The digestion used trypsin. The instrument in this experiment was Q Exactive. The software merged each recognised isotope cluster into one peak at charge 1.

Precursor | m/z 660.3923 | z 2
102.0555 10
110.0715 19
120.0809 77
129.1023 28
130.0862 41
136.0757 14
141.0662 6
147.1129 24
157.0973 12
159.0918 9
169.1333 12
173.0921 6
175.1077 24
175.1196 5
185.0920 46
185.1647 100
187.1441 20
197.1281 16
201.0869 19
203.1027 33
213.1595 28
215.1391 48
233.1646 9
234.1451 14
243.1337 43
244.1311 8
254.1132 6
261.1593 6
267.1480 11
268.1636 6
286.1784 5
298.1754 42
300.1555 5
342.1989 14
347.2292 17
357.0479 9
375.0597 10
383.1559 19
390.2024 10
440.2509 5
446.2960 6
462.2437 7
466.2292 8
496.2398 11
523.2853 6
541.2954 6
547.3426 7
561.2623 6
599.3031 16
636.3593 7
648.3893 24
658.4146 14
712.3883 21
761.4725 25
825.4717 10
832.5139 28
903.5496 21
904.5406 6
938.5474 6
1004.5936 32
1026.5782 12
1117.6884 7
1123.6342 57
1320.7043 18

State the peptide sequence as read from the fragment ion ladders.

With m/z 660.3923 and charge 2+, the precursor has a neutral mass of 1318.770 Da.

For the y series, read from the C-terminus and start from water plus a proton (19.018):
y1 147.1129: +128.0951 = K
y2 234.1451: +87.0322 = S
y3 347.2292: +113.0841 = L/I
y4 446.2960: +99.0668 = V
y5 547.3426: +101.0466 = T
y6 648.3893: +101.0467 = T
y7 761.4725: +113.0832 = L/I
y8 832.5139: +71.0414 = A
y9 903.5496: +71.0357 = A
y10 1004.5936: +101.0440 = T
y11 1117.6884: +113.0948 = L/I
MH+ - last y ion: 202.09 = possibly A + M, or T + T

Reading, N- to C-terminus: [202.09]LTAALTTVLSK (unresolved stretches are given as masses). Each L may be isoleucine.

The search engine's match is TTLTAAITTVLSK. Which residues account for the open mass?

Gap 202.09 -> TT (202.095)
Its calculated mass is 1318.771 Da, and the precursor gives 1318.770.

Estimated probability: 0.99
Labelled peaks: y1 147.1129 | y2 234.1451 | y3 347.2292 | y4 446.2960 | y5 547.3426 | y6 648.3893 | y7 761.4725 | y8 832.5139 | y9 903.5496 | y10 1004.5936 | y11 1117.6884 | b2 203.1027 | y1-H2O 129.1023 | y1-NH3 130.0862 | b2-H2O 185.0920 | b3-H2O 298.1754 | b6-H2O 541.2954 | a2 175.1077 | int. TAA 244.1311 | int. LTA-H2O 268.1636 | int. LTA 286.1784